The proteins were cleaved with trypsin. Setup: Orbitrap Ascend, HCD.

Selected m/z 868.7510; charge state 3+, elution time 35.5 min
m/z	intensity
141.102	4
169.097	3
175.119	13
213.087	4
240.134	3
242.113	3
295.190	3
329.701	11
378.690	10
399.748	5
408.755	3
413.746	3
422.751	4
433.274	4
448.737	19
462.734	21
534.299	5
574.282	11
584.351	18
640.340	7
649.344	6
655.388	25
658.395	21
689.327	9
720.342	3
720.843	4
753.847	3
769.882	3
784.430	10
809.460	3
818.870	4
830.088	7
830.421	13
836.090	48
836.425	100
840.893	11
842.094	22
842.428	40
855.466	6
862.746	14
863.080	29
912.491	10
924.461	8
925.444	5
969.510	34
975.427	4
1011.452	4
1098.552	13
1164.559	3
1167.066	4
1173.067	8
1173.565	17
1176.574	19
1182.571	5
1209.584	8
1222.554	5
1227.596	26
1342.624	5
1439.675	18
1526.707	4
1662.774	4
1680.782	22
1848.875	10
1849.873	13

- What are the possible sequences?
  [TMTpro]-QRS[Phospho]PAPGSPDEEGGAEAPAAGIR
Confidence in the match: 99%
Alternatives: -

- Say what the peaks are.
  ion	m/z
p-H3PO4^3 M+1	836.43
p-H3PO4^3	836.09
y11	969.51
p-NH3^3	863.08
y13	1227.60
y7	655.39
y18	1680.78
b3-H3PO4	658.40
b5^2	462.73
y6	584.35
y15	1439.68
p-H2O^3	862.75
y1	175.12
y12	1098.55
y20 M+1	1849.87
y18^2	840.89
b3-H3PO4^2	329.70
b8-H2O^2	574.28
y20	1848.88
b3^2	378.69
y8	784.43
y10	912.49
b10^2	689.33
b5	924.46
y13-H2O	1209.58
b10-H3PO4^2	640.34
y9	855.47
y14	1342.62
b8-H3PO4^2	534.30
y15^2 M+1	720.84
b1	433.27
y16	1526.71
int(PA-CO)	141.10
int(PD)	213.09
y18-H2O	1662.77
b16^2	975.43
y15^2	720.34
b11^2	753.85
b5-H3PO4^2	413.75
int(APA)	240.13
int(PGS)	242.11
int(PA)	169.10
b2^2	295.19

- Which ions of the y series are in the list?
  y1, y6, y7, y8, y9, y10, y11, y12, y13, y14, y15, y16, y18 and y20.

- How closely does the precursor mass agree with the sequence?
  Calculated m/z: 868.7507; error: +0.4 ppm.

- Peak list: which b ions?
  b1, b2, b3, b5, b10, b11 and b16.

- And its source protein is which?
  Synemin (SYNM, O15061), residues 1042 to 1064.